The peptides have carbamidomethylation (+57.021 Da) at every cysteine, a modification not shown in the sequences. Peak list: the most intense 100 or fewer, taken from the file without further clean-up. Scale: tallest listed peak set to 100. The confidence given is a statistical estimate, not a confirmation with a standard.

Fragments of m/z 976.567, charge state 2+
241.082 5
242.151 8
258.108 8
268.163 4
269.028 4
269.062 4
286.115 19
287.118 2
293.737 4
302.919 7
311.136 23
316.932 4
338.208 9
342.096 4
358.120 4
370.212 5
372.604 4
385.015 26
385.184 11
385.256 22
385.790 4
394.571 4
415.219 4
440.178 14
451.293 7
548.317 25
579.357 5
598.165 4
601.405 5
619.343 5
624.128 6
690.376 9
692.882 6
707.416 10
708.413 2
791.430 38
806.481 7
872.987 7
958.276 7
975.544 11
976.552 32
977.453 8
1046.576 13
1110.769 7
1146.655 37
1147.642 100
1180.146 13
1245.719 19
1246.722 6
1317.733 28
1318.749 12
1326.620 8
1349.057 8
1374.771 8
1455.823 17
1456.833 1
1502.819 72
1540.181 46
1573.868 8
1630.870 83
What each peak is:
| m/z | ion |
|---|---|
| 385.256 | y3 +PLR |
| 548.317 | y4 +Y |
| 1146.655 | y10 |
| 1245.719 | y11 +V |
| 338.208 | b3 +(pyro)-QIL |
| 451.293 | b4 +L |
| 579.357 | b5 +Q |
| 707.416 | b6 +Q |
| 806.481 | b7 +V |
| 370.212 | internal-LQQ |
| 708.413 | b6 13C |
| 1246.722 | y11 13C |
Call: (pyro)-QILLQQVGISDLLYPLR [90%]
Molecular formula: C91H150N22O25 | Bond coverage: 7 of 16 | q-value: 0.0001 | Stretches of unproven order: Q1-L3, G8-L13, P15-R17
Further peaks fit a co-eluting peptide: EAQELTTDVVVIGAGGAGLTAAITAASEGKK (3+, m/z 976.86): y6 619.343, y7 690.376, y8 791.430, y10 975.544, y12 1147.642, y14 1317.733, y17 1502.819, y18 1573.868

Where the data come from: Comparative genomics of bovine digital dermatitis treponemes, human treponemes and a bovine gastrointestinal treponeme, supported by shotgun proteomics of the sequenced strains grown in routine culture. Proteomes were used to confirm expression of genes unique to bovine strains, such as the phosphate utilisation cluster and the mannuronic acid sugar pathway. Sample conditions: organism: Treponema phagedenis; material: cell pellet. The enzyme used for digestion was trypsin. These spectra were measured on Q Exactive.